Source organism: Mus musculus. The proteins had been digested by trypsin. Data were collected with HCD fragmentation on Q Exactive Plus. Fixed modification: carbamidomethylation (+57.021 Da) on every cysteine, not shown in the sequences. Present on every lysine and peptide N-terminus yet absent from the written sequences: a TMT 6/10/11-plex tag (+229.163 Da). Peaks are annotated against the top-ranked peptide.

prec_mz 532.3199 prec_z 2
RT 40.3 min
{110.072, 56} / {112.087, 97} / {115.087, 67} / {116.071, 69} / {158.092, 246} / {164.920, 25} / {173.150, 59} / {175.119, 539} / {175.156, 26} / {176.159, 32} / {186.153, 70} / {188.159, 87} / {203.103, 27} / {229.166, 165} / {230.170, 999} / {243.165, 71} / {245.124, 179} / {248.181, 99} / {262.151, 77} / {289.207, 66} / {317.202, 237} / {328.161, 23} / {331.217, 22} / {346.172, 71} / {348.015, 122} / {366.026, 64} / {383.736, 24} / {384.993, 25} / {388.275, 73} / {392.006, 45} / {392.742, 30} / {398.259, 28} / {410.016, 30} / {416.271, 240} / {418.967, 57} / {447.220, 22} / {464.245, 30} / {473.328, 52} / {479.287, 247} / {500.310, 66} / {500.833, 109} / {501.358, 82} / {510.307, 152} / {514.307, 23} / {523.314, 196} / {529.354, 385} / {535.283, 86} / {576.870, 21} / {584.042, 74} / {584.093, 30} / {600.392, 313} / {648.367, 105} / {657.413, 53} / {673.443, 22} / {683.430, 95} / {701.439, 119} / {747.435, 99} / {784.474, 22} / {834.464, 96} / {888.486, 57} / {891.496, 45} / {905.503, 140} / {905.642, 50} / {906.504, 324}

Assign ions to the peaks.
112.087 (imm(R-NH3)) | 158.092 (y1-NH3+) | 175.119 (y1+) | 203.103 (internal-TT) | 230.170 (cleaved tag) | 245.124 (y2-NH3+) | 262.151 (y2+) | 289.207 (a1+) | 317.202 (b1+) | 346.172 (y3-NH3+) | 388.275 (a2+) | 398.259 (b2-H2O+) | 416.271 (b2+) | 447.220 (y4-NH3+) | 464.245 (y4+) | 501.358 (a3+) | 523.314 (precursor-H2O++) | 529.354 (b3+) | 535.283 (y5+) | 600.392 (b4+) | 648.367 (y6+) | 673.443 (a5+) | 683.430 (b5-H2O+) | 701.439 (b5+) | 747.435 (y7+) | 784.474 (b6-H2O+)

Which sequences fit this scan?
SVLATTSR
Confidence: almost certain

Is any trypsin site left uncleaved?
Missed cleavages: none.